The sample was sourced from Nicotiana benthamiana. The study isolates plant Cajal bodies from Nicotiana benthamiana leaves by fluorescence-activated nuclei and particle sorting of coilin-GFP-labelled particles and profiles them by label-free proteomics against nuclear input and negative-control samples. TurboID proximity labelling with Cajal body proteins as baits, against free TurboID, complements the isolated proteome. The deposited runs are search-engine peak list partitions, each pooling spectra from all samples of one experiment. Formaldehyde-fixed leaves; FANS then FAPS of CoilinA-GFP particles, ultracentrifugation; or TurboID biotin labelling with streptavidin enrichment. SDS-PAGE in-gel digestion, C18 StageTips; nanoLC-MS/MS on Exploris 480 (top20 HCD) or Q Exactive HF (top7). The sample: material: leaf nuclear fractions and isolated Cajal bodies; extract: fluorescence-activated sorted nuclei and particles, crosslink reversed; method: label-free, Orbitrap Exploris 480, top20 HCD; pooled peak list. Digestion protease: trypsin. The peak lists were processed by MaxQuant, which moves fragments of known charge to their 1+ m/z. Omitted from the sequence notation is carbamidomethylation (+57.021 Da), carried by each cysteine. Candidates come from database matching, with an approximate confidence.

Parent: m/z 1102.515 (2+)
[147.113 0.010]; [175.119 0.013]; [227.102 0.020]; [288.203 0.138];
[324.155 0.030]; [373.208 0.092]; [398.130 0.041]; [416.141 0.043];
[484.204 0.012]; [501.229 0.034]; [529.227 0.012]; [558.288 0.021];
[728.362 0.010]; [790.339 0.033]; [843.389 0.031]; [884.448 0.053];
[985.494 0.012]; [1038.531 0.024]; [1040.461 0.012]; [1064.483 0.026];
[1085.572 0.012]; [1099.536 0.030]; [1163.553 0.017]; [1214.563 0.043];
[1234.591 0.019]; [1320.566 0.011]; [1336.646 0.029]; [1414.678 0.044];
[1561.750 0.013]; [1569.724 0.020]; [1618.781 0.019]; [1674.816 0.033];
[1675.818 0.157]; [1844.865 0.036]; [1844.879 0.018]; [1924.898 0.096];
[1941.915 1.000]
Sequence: FDPPEGFSIDNTPTQGQPEK
Chance of being right: 99%
Mods: none
Molecular formula: C97H142N24O35
Monoisotopic mass: 2203.0069 Da
Measured neutral mass: 2203.015 Da
Order taken from the database: F1-D2, P4-E5, S8-I9, P13-Q15, G16-Q17, P18-E19
Peak assignments:
  147.11 y1+
  227.10 int. PE
  324.16 int. PPE
  373.21 y3+
  558.29 y5+
  790.34 b7+
  884.45 y8+
  985.49 y9+
  1099.54 y10+
  1214.56 y11+
  1320.57 b12+
  1414.68 y13+
  1561.75 y14+
  1618.78 y15+
  1844.87 y17+
  1924.90 y18-NH3+
  1941.92 y18+